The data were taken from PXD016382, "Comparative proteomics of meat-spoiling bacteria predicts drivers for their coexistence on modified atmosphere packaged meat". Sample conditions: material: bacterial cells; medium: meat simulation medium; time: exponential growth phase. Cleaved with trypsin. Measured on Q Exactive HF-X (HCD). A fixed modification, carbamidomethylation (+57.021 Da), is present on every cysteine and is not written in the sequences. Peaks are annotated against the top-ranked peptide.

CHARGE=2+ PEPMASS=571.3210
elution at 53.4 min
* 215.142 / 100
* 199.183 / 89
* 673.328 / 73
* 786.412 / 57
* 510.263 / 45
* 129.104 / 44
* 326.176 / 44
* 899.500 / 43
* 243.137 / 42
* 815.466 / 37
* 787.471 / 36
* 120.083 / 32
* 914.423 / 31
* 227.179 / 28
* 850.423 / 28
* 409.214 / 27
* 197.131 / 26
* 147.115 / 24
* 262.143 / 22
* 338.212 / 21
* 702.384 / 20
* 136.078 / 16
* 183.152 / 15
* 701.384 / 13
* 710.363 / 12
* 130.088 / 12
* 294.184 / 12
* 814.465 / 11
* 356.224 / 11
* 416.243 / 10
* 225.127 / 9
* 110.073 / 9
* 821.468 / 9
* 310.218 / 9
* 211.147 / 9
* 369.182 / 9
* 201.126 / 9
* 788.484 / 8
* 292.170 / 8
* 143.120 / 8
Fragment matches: y(1)+ +K at 147.115; y(2)+ +D at 262.143; y(3)+ +F at 409.214; y(4)+ +T at 510.263; y(5)+ +Y at 673.328; y(6)+ +L at 786.412; y(7)+ +I at 899.500; b(2)+ +EI at 243.137; b(3)+ +I at 356.224; y(1)-H2O+ at 129.104; y(1)-NH3+ at 130.088; b(2)-H2O+ at 225.127; b(3)-H2O+ at 338.212; a(2)+ at 215.142; internal-II-CO at 199.183; internal-II at 227.179; immonium F at 120.083; immonium Y at 136.078
Hits:
1. EIILYTFDK, probability 0.99
Modifications: none | Precursor error: +18.2 ppm | Backbone bonds with an ion: 7 of 8 | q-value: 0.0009 | Observed mass: 1140.627 Da | Residues the ladder does not order: E1-I2